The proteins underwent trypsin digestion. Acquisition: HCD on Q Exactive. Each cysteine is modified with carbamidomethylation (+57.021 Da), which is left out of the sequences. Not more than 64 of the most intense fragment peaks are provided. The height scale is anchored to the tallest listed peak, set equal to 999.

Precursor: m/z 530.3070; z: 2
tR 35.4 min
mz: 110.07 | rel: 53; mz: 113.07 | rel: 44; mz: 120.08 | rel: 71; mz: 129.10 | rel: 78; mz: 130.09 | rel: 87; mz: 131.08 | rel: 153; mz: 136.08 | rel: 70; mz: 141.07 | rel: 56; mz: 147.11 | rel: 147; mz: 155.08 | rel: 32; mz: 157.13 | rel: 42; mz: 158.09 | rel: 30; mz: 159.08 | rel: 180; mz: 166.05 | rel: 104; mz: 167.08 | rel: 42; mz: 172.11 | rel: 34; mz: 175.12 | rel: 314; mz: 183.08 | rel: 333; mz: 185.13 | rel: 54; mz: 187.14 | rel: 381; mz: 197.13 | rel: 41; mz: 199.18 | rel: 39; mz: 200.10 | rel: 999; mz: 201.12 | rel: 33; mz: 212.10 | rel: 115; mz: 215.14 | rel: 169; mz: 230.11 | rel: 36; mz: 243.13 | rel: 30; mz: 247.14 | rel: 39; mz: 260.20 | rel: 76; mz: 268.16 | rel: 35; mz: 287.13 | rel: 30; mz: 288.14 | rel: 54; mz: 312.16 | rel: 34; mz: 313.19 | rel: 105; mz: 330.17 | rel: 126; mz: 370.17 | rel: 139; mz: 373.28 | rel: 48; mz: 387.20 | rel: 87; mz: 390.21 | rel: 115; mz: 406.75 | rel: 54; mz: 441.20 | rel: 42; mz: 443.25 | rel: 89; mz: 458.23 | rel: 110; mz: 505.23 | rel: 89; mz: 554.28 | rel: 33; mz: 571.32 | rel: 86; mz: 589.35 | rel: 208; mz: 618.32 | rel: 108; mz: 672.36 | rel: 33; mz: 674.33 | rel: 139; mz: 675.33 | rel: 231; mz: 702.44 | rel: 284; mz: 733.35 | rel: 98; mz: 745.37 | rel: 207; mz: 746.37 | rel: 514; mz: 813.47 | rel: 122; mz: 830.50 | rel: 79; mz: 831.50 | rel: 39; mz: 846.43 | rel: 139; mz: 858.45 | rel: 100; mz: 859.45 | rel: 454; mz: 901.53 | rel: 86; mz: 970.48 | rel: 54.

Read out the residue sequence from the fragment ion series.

With a charge of 2+, the precursor at m/z 530.3070 amounts to 1058.599 Da as a neutral molecule.

For the y series, read from the C-terminus and start from water plus a proton (19.018):
y1 147.11: +128.09 = K
y2 260.20: +113.09 = L/I
y3 373.28: +113.08 = L/I
y5 589.35: +216.07 = a gap that could be D + T, or E + S
y6 702.44: +113.09 = L/I
y7 830.50: +128.06 = Q
y8 901.53: +71.03 = A
From the last y ion to the intact peptide (MH+): 158.08 = a gap that could be A + S, or G + T

b series read N-terminus first; origin at a proton (1.007):
b2 159.08: +158.07 = a gap that could be A + S, or G + T
b3 230.11: +71.03 = A

Sequence with mass gaps: [158.07 Da]AQL[216.07 Da]LLK. Mass does not tell L from I, so L stands for either.

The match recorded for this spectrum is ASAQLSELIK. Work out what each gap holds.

158.07 = AS (calculated 158.069)
216.07 = SE (calculated 216.075)
Calculated mass 1058.597 Da; observed 1058.599 Da.

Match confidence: high, 99%
Ions assigned:
129.10  y1-H2O
130.09  y1-NH3
131.08  a2
141.07  b2-H2O
147.11  y1
159.08  b2
212.10  b3-H2O
230.11  b3
260.20  y2
287.13  internal SAQ
312.16  internal LSE-H2O
313.19  internal AQL
330.17  internal LSE
373.28  y3
406.75  y7-H2O²⁺
443.25  internal LSEL
589.35  y5
702.44  y6
813.47  y7-NH3
830.50  y7
901.53  y8